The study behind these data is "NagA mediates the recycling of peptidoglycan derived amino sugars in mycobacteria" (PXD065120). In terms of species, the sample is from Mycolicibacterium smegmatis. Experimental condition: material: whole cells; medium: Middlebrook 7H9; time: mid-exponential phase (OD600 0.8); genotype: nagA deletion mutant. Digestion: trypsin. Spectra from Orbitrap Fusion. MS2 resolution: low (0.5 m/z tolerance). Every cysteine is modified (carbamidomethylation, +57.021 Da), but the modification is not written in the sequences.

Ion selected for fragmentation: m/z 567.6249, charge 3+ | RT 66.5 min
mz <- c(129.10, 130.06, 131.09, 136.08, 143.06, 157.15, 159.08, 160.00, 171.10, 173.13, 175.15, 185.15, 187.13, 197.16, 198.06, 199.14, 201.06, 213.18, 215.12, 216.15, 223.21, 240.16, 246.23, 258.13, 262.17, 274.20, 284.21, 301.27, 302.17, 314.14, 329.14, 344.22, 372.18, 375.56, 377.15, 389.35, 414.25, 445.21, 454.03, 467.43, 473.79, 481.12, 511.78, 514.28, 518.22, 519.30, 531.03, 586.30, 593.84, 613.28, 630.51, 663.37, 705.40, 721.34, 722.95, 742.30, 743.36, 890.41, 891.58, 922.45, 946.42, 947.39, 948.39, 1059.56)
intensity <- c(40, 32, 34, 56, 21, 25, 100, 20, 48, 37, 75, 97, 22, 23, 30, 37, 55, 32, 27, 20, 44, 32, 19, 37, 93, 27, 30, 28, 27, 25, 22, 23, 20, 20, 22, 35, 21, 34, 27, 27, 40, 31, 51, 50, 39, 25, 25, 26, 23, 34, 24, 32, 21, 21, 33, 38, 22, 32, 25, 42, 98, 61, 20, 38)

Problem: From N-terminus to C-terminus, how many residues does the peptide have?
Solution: 16 amino acid residues.

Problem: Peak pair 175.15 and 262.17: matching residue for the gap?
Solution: Taking the difference yields 87.02, in agreement with serine (S), residue mass 87.03.

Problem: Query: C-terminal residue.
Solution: R, that is, arginine.

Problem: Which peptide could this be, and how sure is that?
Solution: LGSALAEIGFEVHDSR
P(correct): 99%

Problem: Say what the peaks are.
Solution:
ion	m/z
y1	175.15
y2	262.17
y3	377.15
y4	514.28
y5	613.28
y6	742.30
y7++	445.21
y8	946.42
y8++	473.79
y9	1059.56
y11++	630.51
b2	171.10
b3	258.13
b4	329.14
y1-H2O	157.15
b3-H2O	240.16
a2	143.06
a5	414.25
y6 isotope	743.36
y8 isotope	947.39

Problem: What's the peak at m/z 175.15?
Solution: The peak at m/z 175.15 belongs to y1, i.e. the last residue (R), charge 1+.